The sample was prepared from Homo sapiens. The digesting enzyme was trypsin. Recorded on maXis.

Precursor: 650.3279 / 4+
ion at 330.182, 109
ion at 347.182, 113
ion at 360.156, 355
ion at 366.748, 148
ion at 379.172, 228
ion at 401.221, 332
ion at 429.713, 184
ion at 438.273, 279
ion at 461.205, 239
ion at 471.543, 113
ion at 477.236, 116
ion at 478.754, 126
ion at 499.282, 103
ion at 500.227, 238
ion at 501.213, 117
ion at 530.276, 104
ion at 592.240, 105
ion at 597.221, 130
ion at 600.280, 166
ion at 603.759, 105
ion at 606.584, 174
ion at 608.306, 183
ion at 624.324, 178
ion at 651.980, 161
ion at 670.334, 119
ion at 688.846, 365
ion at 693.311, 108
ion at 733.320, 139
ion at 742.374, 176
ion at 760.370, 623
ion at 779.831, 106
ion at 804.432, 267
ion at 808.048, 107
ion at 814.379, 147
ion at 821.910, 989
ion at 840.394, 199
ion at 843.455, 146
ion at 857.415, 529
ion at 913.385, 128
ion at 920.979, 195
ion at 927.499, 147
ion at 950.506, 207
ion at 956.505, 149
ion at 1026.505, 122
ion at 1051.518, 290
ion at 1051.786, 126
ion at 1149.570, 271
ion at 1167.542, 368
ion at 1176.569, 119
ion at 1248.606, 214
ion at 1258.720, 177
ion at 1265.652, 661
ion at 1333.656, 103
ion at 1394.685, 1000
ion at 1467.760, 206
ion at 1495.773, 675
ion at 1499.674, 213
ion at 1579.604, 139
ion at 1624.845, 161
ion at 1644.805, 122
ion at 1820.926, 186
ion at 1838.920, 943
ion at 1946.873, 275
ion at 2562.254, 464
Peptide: WLTPFDPVFTEVDTFHLDKYK [fairly confident, 90%]
Chemical formula: C126H176N26O34 | Monoisotopic mass: 2597.2842 Da | Precursor error: -0.7 ppm | Intensity explained: 51% | Cleavages seen: 9 of 20 | Order not shown by the fragments: W1-T3, P4-F5, F9-T10, V12-T14, F15-D18, K19-K21
Marked peaks: 438.273 = y3 | 950.506 = y7 | 1265.652 = y10 | 1394.685 = y11 | 821.910 = y13^2+ | 1838.920 = y15 | 651.980 = y16^3+ | 401.221 = b3 | 760.370 = b6 | 857.415 = b7 | 956.505 = b8 | 1333.656 = b11 | 1149.570 = y9-NH3 | 1248.606 = y10-NH3 | 624.324 = y10-H2O^2+ | 688.846 = y11-H2O^2+ | 1820.926 = y15-H2O | 360.156 = PFD internal | 461.205 = TPFD internal | 477.236 = VFTE internal | 501.213 = DTFH internal